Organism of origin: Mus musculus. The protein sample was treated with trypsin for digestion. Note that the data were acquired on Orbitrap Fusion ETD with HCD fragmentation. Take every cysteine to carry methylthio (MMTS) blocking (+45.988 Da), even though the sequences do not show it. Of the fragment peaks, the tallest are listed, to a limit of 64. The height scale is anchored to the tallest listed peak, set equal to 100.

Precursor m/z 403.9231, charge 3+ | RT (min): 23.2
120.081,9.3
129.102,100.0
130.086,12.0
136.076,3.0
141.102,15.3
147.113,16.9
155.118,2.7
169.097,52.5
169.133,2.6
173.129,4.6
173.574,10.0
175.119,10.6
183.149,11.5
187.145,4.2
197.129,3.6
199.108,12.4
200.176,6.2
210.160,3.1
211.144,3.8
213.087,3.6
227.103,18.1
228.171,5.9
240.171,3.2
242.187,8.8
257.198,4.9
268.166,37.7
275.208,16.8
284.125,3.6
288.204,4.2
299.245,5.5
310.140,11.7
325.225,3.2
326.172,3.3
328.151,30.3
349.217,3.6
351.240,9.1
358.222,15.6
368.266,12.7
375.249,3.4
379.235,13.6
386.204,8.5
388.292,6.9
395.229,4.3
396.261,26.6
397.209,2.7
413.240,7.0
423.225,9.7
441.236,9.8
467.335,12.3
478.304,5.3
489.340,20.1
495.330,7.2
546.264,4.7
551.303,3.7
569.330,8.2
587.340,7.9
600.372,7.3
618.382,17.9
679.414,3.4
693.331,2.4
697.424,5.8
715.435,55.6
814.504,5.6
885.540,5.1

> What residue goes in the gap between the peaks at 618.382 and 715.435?
Taking the difference yields 97.053, in agreement with proline (P), residue mass 97.053.

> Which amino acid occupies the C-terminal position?
That is lysine (K).

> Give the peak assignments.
{"129.102": "y1-H2O", "130.086": "y1-NH3", "147.113": "y1", "200.176": "a2", "210.160": "b2-H2O", "211.144": "b2-NH3", "228.171": "b2", "257.198": "y2-H2O", "268.166": "VPA internal", "275.208": "y2", "310.140": "PET-H2O internal", "325.225": "b3", "326.172": "VPE internal", "328.151": "PET internal", "349.217": "y6-H2O^2", "358.222": "y6^2", "368.266": "a4", "379.235": "b4-NH3", "388.292": "y3", "396.261": "b4", "397.209": "AVPE internal", "441.236": "PETL internal", "467.335": "a5", "478.304": "b5-NH3", "489.340": "y4", "495.330": "b5", "569.330": "PETLK internal", "600.372": "y5-H2O", "618.382": "y5", "697.424": "y6-H2O", "715.435": "y6", "814.504": "y7", "885.540": "y8"}

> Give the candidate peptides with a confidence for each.
KVPAVPETLKK [99%]

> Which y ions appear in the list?
y1, y2, y3, y4, y5, y6, y7 and y8.